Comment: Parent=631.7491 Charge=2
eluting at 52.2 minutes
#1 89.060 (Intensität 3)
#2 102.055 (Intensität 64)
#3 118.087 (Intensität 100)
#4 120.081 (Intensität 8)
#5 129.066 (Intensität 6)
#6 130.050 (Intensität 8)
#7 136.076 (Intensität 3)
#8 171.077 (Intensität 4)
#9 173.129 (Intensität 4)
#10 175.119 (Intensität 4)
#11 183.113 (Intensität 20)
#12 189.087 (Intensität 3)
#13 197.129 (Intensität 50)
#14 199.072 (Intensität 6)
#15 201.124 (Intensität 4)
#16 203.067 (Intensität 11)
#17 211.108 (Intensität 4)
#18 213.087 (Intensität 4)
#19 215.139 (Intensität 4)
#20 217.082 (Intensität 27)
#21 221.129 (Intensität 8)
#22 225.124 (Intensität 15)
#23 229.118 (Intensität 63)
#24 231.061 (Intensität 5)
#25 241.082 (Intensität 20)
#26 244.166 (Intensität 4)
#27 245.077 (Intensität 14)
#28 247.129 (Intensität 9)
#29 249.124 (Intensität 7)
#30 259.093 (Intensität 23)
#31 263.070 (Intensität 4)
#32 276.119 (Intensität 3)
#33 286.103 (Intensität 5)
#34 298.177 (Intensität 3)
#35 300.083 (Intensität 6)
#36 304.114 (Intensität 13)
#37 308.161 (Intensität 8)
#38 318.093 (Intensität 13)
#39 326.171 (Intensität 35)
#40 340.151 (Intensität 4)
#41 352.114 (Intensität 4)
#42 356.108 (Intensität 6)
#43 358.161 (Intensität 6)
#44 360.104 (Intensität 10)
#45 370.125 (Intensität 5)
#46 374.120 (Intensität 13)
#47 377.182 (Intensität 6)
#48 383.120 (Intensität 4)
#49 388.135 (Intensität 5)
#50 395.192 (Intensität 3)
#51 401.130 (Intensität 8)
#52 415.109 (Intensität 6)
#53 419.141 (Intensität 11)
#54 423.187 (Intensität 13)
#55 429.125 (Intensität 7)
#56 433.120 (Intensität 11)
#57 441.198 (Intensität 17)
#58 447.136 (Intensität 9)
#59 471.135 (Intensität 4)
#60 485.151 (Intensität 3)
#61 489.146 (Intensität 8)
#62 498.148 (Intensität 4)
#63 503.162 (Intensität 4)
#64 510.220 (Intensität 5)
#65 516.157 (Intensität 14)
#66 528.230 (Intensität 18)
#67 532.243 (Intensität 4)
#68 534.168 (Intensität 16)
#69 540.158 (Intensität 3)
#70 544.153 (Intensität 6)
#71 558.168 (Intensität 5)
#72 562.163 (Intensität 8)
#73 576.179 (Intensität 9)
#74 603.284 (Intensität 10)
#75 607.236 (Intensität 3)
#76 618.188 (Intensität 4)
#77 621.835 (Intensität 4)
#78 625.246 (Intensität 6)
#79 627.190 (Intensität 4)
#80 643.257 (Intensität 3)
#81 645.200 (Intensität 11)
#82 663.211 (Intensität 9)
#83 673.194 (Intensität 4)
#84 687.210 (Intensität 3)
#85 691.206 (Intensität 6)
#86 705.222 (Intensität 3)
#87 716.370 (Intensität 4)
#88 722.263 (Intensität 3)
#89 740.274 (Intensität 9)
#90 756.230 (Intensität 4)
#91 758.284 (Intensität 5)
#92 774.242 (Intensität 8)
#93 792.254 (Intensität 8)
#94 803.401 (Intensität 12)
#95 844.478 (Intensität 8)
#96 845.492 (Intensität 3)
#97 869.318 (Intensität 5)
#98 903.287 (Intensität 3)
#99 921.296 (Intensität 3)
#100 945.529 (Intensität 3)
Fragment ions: 118.087 y1 +V, 247.129 y2 +E, 225.124 b2 +[Gln->pyro-Glu]-QI, 326.171 b3 +T, 441.198 b4 +D, 528.230 b5 +S, 643.257 b6 +D, 758.284 b7 +D, 229.118 y2-H2O, 358.161 y3-H2O, 308.161 b3-H2O, 423.187 b4-H2O, 510.220 b5-H2O, 625.246 b6-H2O, 740.274 b7-H2O, 869.318 b8-H2O, 197.129 a2, 298.177 a3, 286.103 int TDS-H2O, 300.083 int DSD-H2O, 304.114 int TDS, 318.093 int DSD, 356.108 int DEE-H2O, 360.104 int DDE, 370.125 int EEE-H2O, 374.120 int DEE, 388.135 int EEE, 419.141 int TDSD, 433.120 int DSDD, 447.136 int SDDE, 489.146 int DDEE, 503.162 int DEEE, 102.055 Imm-E
Proposed sequence: [Gln->pyro-Glu]-QITDSDDEEEV
Confidence in the match: firm, 99%
Modified residues: cyclisation to pyroglutamate on the N-terminus
Monoisotopic mass: 1261.4834 Da
Error: +0.2 ppm
Explained intensity: 55%
Backbone bonds with an ion: 8 of 10
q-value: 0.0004
Organism: Synechocystis sp.
Stretches of unproven order: Q1-I2

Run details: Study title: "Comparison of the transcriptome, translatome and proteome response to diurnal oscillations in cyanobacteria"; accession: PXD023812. Organism(s): Synechocystis sp. PCC 6803 substr. GT-I. Experimental condition: strain: PCC 6803 substrain GT-I; material: cells; medium: BG-11; setting: turbidostat photobioreactor, artificial day-night light regime, 7% CO2. Proteins were cut into peptides with trypsin. Mass spectrometer: Q Exactive HF. Fragmentation method: HCD.